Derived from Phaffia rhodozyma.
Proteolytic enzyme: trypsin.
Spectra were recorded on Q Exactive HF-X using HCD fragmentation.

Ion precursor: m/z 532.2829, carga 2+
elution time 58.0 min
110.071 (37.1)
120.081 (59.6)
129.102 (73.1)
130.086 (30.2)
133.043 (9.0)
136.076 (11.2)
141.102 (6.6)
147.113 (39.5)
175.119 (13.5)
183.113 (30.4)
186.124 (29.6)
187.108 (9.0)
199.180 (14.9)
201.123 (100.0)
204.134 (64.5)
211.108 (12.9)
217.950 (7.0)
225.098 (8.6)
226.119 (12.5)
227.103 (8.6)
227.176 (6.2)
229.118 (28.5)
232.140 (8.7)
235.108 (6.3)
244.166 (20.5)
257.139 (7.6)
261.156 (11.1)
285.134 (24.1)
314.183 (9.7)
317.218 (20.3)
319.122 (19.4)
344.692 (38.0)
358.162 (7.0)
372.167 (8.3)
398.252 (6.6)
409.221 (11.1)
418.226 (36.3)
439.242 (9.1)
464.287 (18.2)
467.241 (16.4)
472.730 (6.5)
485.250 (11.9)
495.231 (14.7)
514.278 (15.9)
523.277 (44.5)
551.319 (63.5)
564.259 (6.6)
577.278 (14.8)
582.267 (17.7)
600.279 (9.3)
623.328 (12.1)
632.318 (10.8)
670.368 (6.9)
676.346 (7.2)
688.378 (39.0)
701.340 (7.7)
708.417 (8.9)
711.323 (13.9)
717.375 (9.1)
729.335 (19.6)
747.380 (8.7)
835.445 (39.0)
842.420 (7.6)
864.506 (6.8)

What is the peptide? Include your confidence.
EVFHSFLGK (confidence 99%)

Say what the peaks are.
H immonium = 110.071; F immonium = 120.081; y1-H2O = 129.102; y1-NH3 = 130.086; y1 = 147.113; y2-H2O = 186.124; y2-NH3 = 187.108; a2 = 201.123; y2 = 204.134; b2-H2O = 211.108; int. HS = 225.098; b2 = 229.118; int. SF = 235.108; int. FH-CO = 257.139; int. FH = 285.134; y3 = 317.218; y6++ = 344.692; int. FHS = 372.167; y7-H2O++ = 409.221; y7++ = 418.226; y4 = 464.287; int. HSFL = 485.250; b4-H2O = 495.231; parent-H2O++ = 523.277; y5 = 551.319; b5-H2O = 582.267; b5 = 600.279; y6-H2O = 670.368; y6 = 688.378; b6-H2O = 729.335; y7 = 835.445; b7-H2O = 842.420

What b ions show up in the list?
b2 and b5.